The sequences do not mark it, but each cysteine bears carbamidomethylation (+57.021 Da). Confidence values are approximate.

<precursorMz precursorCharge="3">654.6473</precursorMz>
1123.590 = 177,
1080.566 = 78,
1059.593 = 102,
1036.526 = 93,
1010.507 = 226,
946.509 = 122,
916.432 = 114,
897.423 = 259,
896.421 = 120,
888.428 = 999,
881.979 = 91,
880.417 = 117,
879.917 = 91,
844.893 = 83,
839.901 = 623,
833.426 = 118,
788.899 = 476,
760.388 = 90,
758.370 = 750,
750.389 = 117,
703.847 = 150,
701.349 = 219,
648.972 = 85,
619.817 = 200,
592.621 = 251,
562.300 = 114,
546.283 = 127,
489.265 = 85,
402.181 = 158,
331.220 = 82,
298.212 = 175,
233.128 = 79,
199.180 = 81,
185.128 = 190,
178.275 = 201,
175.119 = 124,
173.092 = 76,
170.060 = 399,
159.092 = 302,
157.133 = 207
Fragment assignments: y1 +R = 175.119 | y2 +R = 331.220 | y8^2+ = 489.265 | y9^2+ +N = 546.283 | y10^2+ +F = 619.817 | y11^2+ +Y = 701.349 | y12^2+ +N = 758.370 | y13^2+ +Y = 839.901 | y14^2+ +P = 888.428 | y14^3+ = 592.621 | y14-NH3^2+ = 879.917 | prec-NH3^3+ = 648.972 | immonium W = 159.092 | y14-NH3^2+ isotope = 880.417
Possible identities:
1. WPYNYFNGYSLPERR | firm
Molecular formula: C93H124N24O24
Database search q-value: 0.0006
Taxon: Saccharomyces cerevisiae
Measured neutral mass: 1960.920 Da

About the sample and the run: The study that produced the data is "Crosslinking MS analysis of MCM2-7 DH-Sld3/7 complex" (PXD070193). The material is from Saccharomyces cerevisiae. The sample: run type: fraction series; material: purified MCM2-7 double hexamer-Sld3/Sld7 protein complex; treatment: BS3 crosslinking; dose: 5 mM BS3; extract: tryptic peptides, size exclusion enriched crosslinked peptides; fraction: SEC fraction 10. Proteolysis: trypsin. Data acquired on Orbitrap Fusion Lumos.